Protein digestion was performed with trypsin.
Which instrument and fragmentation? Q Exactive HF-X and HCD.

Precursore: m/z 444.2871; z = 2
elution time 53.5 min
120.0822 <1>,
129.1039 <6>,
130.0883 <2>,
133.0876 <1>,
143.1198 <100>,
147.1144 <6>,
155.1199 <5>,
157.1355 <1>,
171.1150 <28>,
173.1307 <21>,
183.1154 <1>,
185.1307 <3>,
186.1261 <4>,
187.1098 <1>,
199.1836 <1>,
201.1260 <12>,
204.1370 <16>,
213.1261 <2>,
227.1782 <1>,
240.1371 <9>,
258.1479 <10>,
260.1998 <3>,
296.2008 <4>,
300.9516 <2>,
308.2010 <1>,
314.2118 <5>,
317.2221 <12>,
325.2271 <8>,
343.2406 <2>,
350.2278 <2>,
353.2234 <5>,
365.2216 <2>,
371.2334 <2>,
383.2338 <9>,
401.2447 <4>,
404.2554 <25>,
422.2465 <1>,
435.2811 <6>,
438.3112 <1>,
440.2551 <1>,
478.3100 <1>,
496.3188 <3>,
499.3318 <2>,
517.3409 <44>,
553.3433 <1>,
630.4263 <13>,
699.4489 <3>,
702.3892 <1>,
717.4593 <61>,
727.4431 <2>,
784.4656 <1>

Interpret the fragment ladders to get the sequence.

Converting the precursor at m/z 444.2871 (2+) to neutral mass gives 886.560 Da.

Beginning at water plus a proton (19.018), read the y ions from the C-terminus:
y1 147.1144: +128.0966 = K
y2 204.1370: +57.0226 = G
y3 317.2221: +113.0851 = L/I
y4 404.2554: +87.0333 = S
y5 517.3409: +113.0855 = L/I
y6 630.4263: +113.0854 = L/I
y7 717.4593: +87.0330 = S
From the end of the y ladder to the whole peptide (MH+): 170.11 = a gap that may be A + V, or G + L/I (this step gives no order)

Here is the b series, read from the N-terminus and starting from a proton (1.007):
b2 171.1150: +170.1077 = a gap that may be A + V, or G + L/I (this step gives no order)
b3 258.1479: +87.0329 = S
b4 371.2334: +113.0855 = L/I

Sequence with mass gaps: <gap 170.1077>SLLSLGK. L stands for leucine or isoleucine, which have the same mass.

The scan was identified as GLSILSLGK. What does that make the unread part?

The gap of 170.1077 is GL, calculated 170.106.
Peptide mass: 886.549 Da (calculated).

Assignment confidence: 0.99
Matched peaks: y1-18 129.1039, y1-17 130.0883, a2 143.1198, y1 147.1144, b2 171.1150, LS-28 internal 173.1307, LS-18 internal 183.1154, y2-18 186.1261, y2-17 187.1098, IL-28 internal 199.1836, LS internal 201.1260, y2 204.1370, IL internal 227.1782, b3-18 240.1371, b3 258.1479, LSI-18 internal 296.2008, LSI internal 314.2118, y3 317.2221, a4 343.2406, y7-18^2 350.2278, b4-18 353.2234, b4 371.2334, SILS internal 401.2447, y4 404.2554, parent-18^2 435.2811, y5-18 499.3318, y5 517.3409, b6-18 553.3433, y6 630.4263, y7-18 699.4489, y7 717.4593